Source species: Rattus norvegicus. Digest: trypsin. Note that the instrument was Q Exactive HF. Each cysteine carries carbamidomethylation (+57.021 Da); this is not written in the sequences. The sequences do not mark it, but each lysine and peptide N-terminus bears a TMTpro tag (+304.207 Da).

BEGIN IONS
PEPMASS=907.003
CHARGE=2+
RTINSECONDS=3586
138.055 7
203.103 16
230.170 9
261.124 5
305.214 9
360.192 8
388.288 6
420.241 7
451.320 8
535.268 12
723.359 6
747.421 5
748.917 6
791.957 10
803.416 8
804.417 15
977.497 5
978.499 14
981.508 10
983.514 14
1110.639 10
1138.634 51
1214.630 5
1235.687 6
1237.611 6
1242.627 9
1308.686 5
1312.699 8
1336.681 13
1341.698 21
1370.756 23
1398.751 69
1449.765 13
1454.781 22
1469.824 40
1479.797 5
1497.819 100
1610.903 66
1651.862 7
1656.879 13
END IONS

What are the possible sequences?
DDNGKPYVLPS (near certain)

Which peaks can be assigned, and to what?
203.103 [y(2)], 420.241 [b(1)], 535.268 [b(2)], 1138.634 [b(5)], 1235.687 [b(6)], 1398.751 [b(7)], 1497.819 [b(8)], 1610.903 [b(9)], 1479.797 [b(8)-H2O], 1110.639 [a(5)], 1370.756 [a(7)], 1469.824 [a(8)], 261.124 [internal-PY], 360.192 [internal-PYV], 305.214 [intact tag]

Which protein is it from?
Aspartate aminotransferase, mitochondrial (Got2, P00507), residues 69 to 79 (other genes whose proteins hold it: 1).

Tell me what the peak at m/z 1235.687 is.
The peak at m/z 1235.687 is the ion b(6), which here means the first 6 residues (DDNGKP), charge 1+.

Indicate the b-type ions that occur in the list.
b1, b2, b5, b6, b7, b8 and b9.

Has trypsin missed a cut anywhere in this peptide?
None were missed.